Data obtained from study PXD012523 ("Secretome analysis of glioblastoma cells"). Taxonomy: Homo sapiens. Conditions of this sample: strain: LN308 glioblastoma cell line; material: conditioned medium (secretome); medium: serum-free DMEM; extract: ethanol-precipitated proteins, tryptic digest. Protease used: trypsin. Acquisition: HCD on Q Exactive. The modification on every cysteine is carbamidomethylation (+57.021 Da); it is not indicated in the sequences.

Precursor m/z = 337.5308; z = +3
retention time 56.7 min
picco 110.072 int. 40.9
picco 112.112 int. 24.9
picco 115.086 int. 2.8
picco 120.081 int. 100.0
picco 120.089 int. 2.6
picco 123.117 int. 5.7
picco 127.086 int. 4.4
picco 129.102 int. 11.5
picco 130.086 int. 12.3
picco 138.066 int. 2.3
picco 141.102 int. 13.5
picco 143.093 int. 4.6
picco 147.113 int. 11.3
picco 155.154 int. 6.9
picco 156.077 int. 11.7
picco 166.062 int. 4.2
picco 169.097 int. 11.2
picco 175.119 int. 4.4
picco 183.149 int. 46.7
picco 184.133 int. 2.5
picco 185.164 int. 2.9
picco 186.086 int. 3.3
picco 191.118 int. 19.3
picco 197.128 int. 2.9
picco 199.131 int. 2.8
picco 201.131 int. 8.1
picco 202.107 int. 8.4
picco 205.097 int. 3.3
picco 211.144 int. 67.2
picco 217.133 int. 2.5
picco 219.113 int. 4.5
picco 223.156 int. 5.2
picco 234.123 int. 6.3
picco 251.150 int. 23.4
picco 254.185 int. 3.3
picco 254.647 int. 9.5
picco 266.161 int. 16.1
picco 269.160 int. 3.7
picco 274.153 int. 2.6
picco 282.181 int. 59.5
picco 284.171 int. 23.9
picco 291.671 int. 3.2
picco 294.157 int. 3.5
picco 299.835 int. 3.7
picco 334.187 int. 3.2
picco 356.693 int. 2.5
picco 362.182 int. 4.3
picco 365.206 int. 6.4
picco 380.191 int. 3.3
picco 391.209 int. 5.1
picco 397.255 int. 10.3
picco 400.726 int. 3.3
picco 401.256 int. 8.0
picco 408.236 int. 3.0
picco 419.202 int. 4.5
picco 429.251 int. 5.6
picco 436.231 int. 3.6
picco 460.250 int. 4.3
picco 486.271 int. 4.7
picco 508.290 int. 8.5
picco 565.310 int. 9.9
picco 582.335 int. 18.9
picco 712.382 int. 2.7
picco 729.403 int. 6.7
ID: [Delta:H(2)C(2)]-LAAFGQLHK
Match confidence: probable
Modifications: an acetaldehyde adduct on the N-terminus; Theoretical neutral mass: 1009.5709 Da; Bonds covered: 7 of 8; Protein: Interleukin enhancer-binding factor 3 (ILF3, Q12906); Taxon: Homo sapiens; Neutral mass: 1009.571 Da; Stretches of unproven order: L1-A2
Annotated peaks:
picco 110.072 int. 40.9 <Imm-H>
picco 112.112 int. 24.9 <a1>
picco 115.086 int. 2.8 <none>
picco 120.081 int. 100.0 <Imm-F>
picco 120.089 int. 2.6 <none>
picco 123.117 int. 5.7 <none>
picco 127.086 int. 4.4 <none>
picco 129.102 int. 11.5 <y1-H2O>
picco 130.086 int. 12.3 <y1-NH3>
picco 138.066 int. 2.3 <none>
picco 141.102 int. 13.5 <none>
picco 143.093 int. 4.6 <none>
picco 147.113 int. 11.3 <y1>
picco 155.154 int. 6.9 <none>
picco 156.077 int. 11.7 <none>
picco 166.062 int. 4.2 <none>
picco 169.097 int. 11.2 <none>
picco 175.119 int. 4.4 <none>
picco 183.149 int. 46.7 <a2>
picco 184.133 int. 2.5 <none>
picco 185.164 int. 2.9 <none>
picco 186.086 int. 3.3 <internal GQ>
picco 191.118 int. 19.3 <internal AF-CO>
picco 197.128 int. 2.9 <none>
picco 199.131 int. 2.8 <y3 2+>
picco 201.131 int. 8.1 <none>
picco 202.107 int. 8.4 <none>
picco 205.097 int. 3.3 <internal FG>
picco 211.144 int. 67.2 <b2>
picco 217.133 int. 2.5 <none>
picco 219.113 int. 4.5 <internal AF>
picco 223.156 int. 5.2 <internal LH-CO>
picco 234.123 int. 6.3 <none>
picco 251.150 int. 23.4 <internal LH>
picco 254.185 int. 3.3 <a3>
picco 254.647 int. 9.5 <y4-NH3 2+>
picco 266.161 int. 16.1 <y2-H2O>
picco 269.160 int. 3.7 <none>
picco 274.153 int. 2.6 <none>
picco 282.181 int. 59.5 <b3>
picco 284.171 int. 23.9 <y2>
picco 291.671 int. 3.2 <y5 2+>
picco 294.157 int. 3.5 <none>
picco 299.835 int. 3.7 <none>
picco 334.187 int. 3.2 <none>
picco 356.693 int. 2.5 <y6-NH3 2+>
picco 362.182 int. 4.3 <none>
picco 365.206 int. 6.4 <y6 2+>
picco 380.191 int. 3.3 <none>
picco 391.209 int. 5.1 <none>
picco 397.255 int. 10.3 <y3>
picco 400.726 int. 3.3 <y7 2+>
picco 401.256 int. 8.0 <a4>
picco 408.236 int. 3.0 <none>
picco 419.202 int. 4.5 <none>
picco 429.251 int. 5.6 <b4>
picco 436.231 int. 3.6 <internal GQLH>
picco 460.250 int. 4.3 <none>
picco 486.271 int. 4.7 <b5>
picco 508.290 int. 8.5 <y4-NH3>
picco 565.310 int. 9.9 <y5-NH3>
picco 582.335 int. 18.9 <y5>
picco 712.382 int. 2.7 <y6-NH3>
picco 729.403 int. 6.7 <y6>